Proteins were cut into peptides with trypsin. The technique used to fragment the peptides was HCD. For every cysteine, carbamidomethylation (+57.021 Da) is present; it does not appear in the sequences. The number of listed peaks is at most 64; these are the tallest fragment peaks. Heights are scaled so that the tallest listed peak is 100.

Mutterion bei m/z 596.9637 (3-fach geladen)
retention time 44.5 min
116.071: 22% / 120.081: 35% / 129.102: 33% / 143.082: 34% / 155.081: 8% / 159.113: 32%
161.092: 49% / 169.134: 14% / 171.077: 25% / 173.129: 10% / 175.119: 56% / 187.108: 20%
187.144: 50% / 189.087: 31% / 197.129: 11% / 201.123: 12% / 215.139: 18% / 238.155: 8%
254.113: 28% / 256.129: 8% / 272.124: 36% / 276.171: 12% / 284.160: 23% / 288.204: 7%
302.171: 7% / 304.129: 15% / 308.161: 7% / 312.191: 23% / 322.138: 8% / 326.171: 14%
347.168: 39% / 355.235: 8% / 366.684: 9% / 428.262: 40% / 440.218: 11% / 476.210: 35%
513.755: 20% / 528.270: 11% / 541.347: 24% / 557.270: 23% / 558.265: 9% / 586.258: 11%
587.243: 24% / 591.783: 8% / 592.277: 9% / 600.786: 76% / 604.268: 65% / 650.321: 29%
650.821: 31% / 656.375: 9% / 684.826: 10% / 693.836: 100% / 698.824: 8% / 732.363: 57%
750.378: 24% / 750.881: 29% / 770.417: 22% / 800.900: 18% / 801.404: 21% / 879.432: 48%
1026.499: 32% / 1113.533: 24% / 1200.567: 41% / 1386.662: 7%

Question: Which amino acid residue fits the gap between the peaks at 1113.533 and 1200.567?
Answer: Delta = 87.034; match: serine (S) (residue mass 87.032).

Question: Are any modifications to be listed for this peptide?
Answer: No reportable modification.

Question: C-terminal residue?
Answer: R (arginine).

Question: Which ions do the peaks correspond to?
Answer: 175.119 = y1, 347.168 = y3, 476.210 = y4, 604.268 = y5, 732.363 = y6, 366.684 = y6^2, 879.432 = y7, 440.218 = y7^2, 1026.499 = y8, 513.755 = y8^2, 1113.533 = y9, 557.270 = y9^2, 1200.567 = y10, 600.786 = y10^2, 650.321 = y11^2, 1386.662 = y12, 693.836 = y12^2, 800.900 = y14^2, 189.087 = b2, 750.378 = b14^2, 586.258 = y5-18, 587.243 = y5-17, 591.783 = y10-18^2, 592.277 = y10-17^2, 684.826 = y12-18^2, 171.077 = b2-18, 272.124 = b3-18, 161.092 = a2, 159.113 = int. SV-28, 173.129 = int. LS-28, 187.108 = int. SV, 187.144 = int. TL-28, 197.129 = int. TL-18, 201.123 = int. LS, 215.139 = int. TL, 276.171 = int. FK, 284.160 = int. STL-18, 302.171 = int. STL, 304.129 = int. SSF-18, 322.138 = int. SSF, 120.081 = imm. F, 650.821 = y11^2 13C, 750.881 = b14^2 13C, 801.404 = y14^2 13C

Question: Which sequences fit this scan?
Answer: TSTLSVSSFFKQEGDR [very high, 99%]

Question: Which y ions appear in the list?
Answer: y1, y3, y4, y5, y6, y7, y8, y9, y10, y11, y12 and y14.

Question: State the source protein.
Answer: Dedicator of cytokinesis protein 8 (DOCK8, Q8NF50), residues 463 to 478.

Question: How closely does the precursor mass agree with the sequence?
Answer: Against the calculated m/z of 596.9636, the error is +0.2 ppm.